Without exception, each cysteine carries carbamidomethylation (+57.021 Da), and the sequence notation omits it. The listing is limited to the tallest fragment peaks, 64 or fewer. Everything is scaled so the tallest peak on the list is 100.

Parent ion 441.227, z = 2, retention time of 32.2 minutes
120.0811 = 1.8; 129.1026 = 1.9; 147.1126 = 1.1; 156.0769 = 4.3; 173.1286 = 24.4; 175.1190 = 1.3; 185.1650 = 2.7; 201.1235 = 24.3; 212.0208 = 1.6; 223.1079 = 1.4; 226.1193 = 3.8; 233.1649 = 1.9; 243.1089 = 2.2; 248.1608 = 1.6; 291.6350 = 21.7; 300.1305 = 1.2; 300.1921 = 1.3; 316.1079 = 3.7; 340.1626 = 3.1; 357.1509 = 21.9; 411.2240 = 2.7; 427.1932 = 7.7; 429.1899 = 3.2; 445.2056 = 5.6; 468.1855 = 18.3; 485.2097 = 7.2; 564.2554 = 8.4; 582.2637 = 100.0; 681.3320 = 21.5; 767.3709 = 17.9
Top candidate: SIVPQGGSH
Chance of being right: 99%
Molecular formula: C37H60N12O13
Share of listed intensity explained: 85%
Backbone bonds with an ion: 7 of 8
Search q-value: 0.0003
From protein: Basement membrane-specific heparan sulfate proteoglycan core protein (HSPG2, P98160)
Residues: 1686-1694
Taxon: Homo sapiens
Observed mass: 880.439 Da
Cleavage: one end was not made by the enzyme
Interpreted peaks:
- 156.0769: y1
- 243.1089: y2
- 300.1305: y3
- 357.1509: y4
- 485.2097: y5
- 582.2637: y6
- 291.6350: y6^2
- 681.3320: y7
- 201.1235: b2
- 300.1921: b3
- 468.1855: y5-NH3
- 564.2554: y6-H2O
- 173.1286: a2
- 226.1193: PQ internal
- 340.1626: PQGG internal
- 427.1932: PQGGS internal

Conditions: The sample originates from Homo sapiens. The sample: clinical group: ovarian cancer metastasis; extract: ECM enrichment, urea solubilization, trypsin digest. The proteins had been digested by trypsin. Mass spectrometer used: Q Exactive.